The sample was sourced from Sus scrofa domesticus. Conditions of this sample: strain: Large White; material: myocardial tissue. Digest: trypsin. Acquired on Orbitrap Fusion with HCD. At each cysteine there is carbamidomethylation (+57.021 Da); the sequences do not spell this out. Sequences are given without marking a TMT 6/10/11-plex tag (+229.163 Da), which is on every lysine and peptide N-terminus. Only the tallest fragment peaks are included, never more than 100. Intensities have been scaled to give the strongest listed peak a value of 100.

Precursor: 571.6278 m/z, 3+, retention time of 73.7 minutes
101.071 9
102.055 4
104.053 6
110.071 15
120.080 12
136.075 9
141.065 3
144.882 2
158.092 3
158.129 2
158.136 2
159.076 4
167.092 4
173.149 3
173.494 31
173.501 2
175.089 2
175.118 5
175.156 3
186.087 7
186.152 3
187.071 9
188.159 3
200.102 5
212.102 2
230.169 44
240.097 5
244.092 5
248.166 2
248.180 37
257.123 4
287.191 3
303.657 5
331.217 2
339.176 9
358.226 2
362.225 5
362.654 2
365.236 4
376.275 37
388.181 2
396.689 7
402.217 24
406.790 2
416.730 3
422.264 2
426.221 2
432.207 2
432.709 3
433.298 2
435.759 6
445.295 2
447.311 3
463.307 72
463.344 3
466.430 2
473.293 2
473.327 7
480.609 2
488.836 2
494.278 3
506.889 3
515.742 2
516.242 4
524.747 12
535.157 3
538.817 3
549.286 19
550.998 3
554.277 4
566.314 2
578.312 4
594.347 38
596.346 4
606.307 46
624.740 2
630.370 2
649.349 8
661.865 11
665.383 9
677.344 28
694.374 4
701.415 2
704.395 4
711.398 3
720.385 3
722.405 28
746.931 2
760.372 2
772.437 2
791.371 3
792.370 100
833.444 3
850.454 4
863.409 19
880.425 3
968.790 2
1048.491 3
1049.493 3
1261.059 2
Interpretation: GDFGADAQGAMSK
Assignment confidence: 0.99
Monoisotopic mass: 1711.8605 Da
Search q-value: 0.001
Residues the ladder does not order: none
Ions assigned: 101.071: Q immonium | 104.053: M immonium | 120.080: F immonium | 158.092: internal QG-CO | 159.076: internal AD-CO | 186.087: internal QG | 187.071: internal AD | 200.102: internal AQ | 230.169: tag ion | 244.092: internal GAD | 257.123: internal AQG | 287.191: b1 | 376.275: y1 | 402.217: b2 | 416.730: y6-H2O^2 | 445.295: y2-H2O | 463.307: y2 | 549.286: b3 | 578.312: a4 | 594.347: y3 | 606.307: b4 | 649.349: a5 | 665.383: y4 | 677.344: b5 | 704.395: y5-H2O | 722.405: y5 | 792.370: b6 | 833.444: y6-NH3 | 863.409: b7 | 1048.491: b9 | 1049.493: b9+i